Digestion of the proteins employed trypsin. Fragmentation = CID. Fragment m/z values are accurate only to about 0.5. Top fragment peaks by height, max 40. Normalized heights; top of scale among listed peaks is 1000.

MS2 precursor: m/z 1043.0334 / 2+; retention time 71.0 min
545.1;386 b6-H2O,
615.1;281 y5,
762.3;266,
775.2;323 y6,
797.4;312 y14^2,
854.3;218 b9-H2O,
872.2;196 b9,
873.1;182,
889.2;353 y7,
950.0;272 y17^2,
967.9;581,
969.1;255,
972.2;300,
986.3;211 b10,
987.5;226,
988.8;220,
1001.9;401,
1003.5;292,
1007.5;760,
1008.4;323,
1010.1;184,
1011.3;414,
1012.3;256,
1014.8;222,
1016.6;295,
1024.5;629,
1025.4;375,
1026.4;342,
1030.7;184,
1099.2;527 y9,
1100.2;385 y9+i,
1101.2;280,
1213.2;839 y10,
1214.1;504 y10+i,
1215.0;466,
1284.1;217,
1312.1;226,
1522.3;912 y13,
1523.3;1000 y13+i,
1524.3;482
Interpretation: SVSAFAPIVNPINC[Carbamidomethyl]PWGQK (prob. 90%)
Mods: carbamidomethylation on C14
Chemical formula: C95H145N25O26S
Precursor mass error: +0.4 ppm
Intensity explained: 45%
Bond coverage: 8 of 18
Precursor neutral mass: 2084.052 Da
Order taken from the database: S1-V2, S3-F5, P7-V9, P11-I12, P15-K19